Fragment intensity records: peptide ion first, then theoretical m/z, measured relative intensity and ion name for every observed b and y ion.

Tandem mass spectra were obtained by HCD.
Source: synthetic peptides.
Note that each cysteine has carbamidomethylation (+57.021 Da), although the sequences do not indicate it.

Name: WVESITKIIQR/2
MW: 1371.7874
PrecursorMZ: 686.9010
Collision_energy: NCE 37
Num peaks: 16
175.1190 83 y1
286.1550 29 b2
303.1775 10 y2
416.2616 7 y3
479.8058 6 y8²⁺
529.3456 20 y4
535.8159 6 b9²⁺
544.3271 6 y9²⁺
593.8613 8 y10²⁺
657.4406 29 y5
758.4883 63 y6
871.5724 25 y7
958.6044 48 y8
1070.6245 8 b9
1087.6470 100 y9
1186.7155 7 y10

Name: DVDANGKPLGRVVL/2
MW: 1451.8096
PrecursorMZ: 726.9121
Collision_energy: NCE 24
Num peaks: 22
215.1026 7 b2
231.1703 2 y2
330.1296 14 b3
401.1667 9 b4
515.2096 8 b5
526.8324 8 y10²⁺
543.3613 7 y5
562.3510 26 y11²⁺
572.2311 9 b6
611.8306 16 b12²⁺
619.8644 22 y12²⁺
656.4454 1 y6
661.3647 48 b13²⁺
669.3986 19 y13²⁺
700.3260 8 b7
753.4981 100 y7
881.5931 4 y8
910.4629 3 b9
938.6146 12 y9
1052.6575 7 y10
1123.6946 2 y11
1238.7216 2 y12

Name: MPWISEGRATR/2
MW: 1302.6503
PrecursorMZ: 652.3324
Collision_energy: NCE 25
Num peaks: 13
175.1190 93 y1
229.1005 9 b2
347.2037 20 y3
415.1798 45 b3
528.2639 23 b4
538.2858 95 y9²⁺
560.3263 67 y5
586.8122 100 y10²⁺
744.3385 17 b6
776.4009 36 y7
889.4850 19 y8
1075.5643 14 y9
1129.5459 51 b10

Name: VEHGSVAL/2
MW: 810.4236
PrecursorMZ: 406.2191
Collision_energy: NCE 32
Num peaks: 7
132.1019 100 y1
203.1390 30 y2
366.1772 22 b3
423.1987 10 b4
510.2307 47 b5
609.2991 27 b6
680.3362 17 b7

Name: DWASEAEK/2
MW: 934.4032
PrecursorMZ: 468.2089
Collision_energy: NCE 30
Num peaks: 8
147.1128 5 y1
276.1554 7 y2
302.1135 25 b2
347.1925 11 y3
373.1506 1 b3
476.2351 4 y4
563.2672 28 y5
634.3043 100 y6

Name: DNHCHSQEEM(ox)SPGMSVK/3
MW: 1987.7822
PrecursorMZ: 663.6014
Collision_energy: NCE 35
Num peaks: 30
147.1128 65 y1
184.0717 2 b3²⁺
230.0771 10 b2
246.1812 17 y2
309.6676 19 y6²⁺
332.6165 14 b5²⁺
333.2133 30 y3
353.1836 2 y7²⁺
367.1360 31 b3
376.1325 19 b6²⁺
440.1617 31 b7²⁺
464.2537 8 y4
504.6830 37 b8²⁺
521.2752 18 y5
527.1667 17 b4
569.2043 45 b9²⁺
618.3279 100 y6
642.7220 17 b10²⁺
664.2256 15 b5
686.2380 12 b11²⁺
705.3600 50 y7
751.2576 13 b6
763.2751 10 b13²⁺
811.8340 3 y14²⁺
852.3954 15 y8
879.3162 7 b7
981.4380 7 y9
1008.3588 6 b8
1110.4806 7 y10
1137.4014 6 b9

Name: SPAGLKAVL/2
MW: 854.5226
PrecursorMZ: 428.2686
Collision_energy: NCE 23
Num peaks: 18
132.1019 51 y1
185.0921 42 b2
231.1703 8 y2
256.1292 22 b3
313.1506 6 b4
313.1870 2 b7²⁺
336.2262 3 y7²⁺
362.7213 23 b8²⁺
384.7525 100 y8²⁺
426.2347 10 b5
430.3024 10 y4
543.3865 8 y5
554.3297 6 b6
600.4079 41 y6
625.3668 26 b7
671.4450 66 y7
724.4352 67 b8
768.4978 3 y8

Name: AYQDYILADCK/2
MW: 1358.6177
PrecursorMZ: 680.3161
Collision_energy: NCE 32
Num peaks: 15
147.1128 8 y1
235.1077 30 b2
307.1435 100 y2
363.1663 10 b3
422.1704 43 y3
478.1932 17 b4
493.2075 73 y4
563.2659 2 y9²⁺
606.2916 85 y5
641.2566 5 b5
719.3756 41 y6
754.3406 3 b6
882.4390 29 y7
997.4659 47 y8
1125.5245 20 y9

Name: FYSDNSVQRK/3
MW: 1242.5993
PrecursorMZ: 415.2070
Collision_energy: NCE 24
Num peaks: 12
303.2139 2 y2
311.1390 5 b2
366.2116 13 y6²⁺
423.7250 6 y7²⁺
431.2725 8 y3
467.2411 100 y8²⁺
530.3409 4 y4
548.7727 64 y9²⁺
617.3729 4 y5
731.4158 4 y6
846.4428 2 y7
933.4749 2 y8

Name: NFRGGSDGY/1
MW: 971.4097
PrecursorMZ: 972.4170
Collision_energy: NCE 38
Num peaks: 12
182.0812 6 y1
239.1026 6 y2
262.1186 23 b2
418.2197 30 b3
475.2412 3 b4
532.2626 2 b5
555.2045 5 y6
619.2947 2 b6
711.3057 7 y7
734.3217 100 b7
791.3431 7 b8
858.3741 3 y8